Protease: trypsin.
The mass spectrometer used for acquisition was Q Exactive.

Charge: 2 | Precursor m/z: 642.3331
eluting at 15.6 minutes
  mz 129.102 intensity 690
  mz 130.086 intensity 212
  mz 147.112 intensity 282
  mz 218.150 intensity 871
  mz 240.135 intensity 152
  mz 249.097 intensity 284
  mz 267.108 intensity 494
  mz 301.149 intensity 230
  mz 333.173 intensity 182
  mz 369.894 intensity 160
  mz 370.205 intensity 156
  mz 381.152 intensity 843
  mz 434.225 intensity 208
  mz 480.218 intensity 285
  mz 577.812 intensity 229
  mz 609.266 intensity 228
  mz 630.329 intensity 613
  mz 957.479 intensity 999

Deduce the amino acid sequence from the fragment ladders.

The precursor at m/z 642.3331 with charge 2+ has a neutral mass of 1282.652 Da.

y series (read from the C-terminus; start 19.018, water plus a proton):
y1 147.112: +128.094 = K
y2 218.150: +71.038 = A
y3 333.173: +115.023 = D
y4 434.225: +101.052 = T
Gap between the last y ion and the whole peptide (MH+): 849.43 = residues left unassigned

b ions: N-terminus first, starting mass one proton (1.007):
b2 267.108: +266.101 = a gap consistent with E + H
b3 381.152: +114.044 = N
b4 480.218: +99.066 = V
b5 609.266: +129.048 = E

Between the cleavages of b 609.266 and y 434.225, by the precursor mass: 241.18 = a gap consistent with K + L/I

Sequence with mass gaps: [266.101 Da]NVE[241.18 Da]TDAK.

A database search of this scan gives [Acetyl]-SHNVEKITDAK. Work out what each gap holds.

266.101 = [Acetyl]-SH (calculated 266.102)
241.18 = KI (calculated 241.179)
Whole peptide: calculated 1282.652 Da, measured 1282.652.

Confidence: 99%
Fragment matches: 129.102 -> y1-H2O; 130.086 -> y1-NH3; 147.112 -> y1; 218.150 -> y2; 249.097 -> b2-H2O; 267.108 -> b2; 333.173 -> y3; 381.152 -> b3; 434.225 -> y4; 480.218 -> b4; 577.812 -> y10(2+); 609.266 -> b5